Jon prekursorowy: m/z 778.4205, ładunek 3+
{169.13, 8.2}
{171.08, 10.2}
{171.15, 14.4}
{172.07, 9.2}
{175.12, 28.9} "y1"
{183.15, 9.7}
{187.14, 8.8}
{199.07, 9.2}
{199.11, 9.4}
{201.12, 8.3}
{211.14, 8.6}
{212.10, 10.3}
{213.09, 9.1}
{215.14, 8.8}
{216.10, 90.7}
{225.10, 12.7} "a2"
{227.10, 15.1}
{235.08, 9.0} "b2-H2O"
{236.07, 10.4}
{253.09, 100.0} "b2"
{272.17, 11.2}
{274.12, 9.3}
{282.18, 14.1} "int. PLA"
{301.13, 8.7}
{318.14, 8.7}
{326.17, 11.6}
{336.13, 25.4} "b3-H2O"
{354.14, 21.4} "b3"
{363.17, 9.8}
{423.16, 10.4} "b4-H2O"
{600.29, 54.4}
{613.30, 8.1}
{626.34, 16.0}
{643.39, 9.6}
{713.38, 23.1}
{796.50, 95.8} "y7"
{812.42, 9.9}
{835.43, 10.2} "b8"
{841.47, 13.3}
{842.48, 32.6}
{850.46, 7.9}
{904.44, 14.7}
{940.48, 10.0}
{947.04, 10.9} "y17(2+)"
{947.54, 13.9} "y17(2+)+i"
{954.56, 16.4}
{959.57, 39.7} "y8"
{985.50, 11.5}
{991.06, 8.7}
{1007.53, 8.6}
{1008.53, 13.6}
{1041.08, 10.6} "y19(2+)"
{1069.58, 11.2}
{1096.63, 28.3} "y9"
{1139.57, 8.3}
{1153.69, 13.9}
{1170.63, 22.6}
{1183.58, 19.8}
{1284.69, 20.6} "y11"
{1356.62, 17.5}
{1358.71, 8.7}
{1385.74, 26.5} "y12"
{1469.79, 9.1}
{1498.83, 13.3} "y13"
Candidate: DHTSPLALITGMHYPLAQLVR
Certainty: 0.99
Chemical formula: C105H169N29O29S
Bonds covered: 10 of 20
Protein: Vitellogenin domain-containing protein (apobb.1, A0A8C4GX89)
Location: 205-225
Species: Dicentrarchus labrax
Measured neutral mass: 2332.240 Da
Order not fixed by the main ion series: D1-H2, P5-L8, G11-M12, P15-V20

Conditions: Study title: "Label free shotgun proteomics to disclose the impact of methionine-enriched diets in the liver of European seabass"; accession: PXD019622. This one is from Dicentrarchus labrax. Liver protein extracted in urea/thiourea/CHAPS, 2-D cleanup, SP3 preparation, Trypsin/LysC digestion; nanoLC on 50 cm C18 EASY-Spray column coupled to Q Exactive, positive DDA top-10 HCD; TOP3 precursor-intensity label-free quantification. Proteolysis: trypsin. What were the spectra measured on? Q Exactive.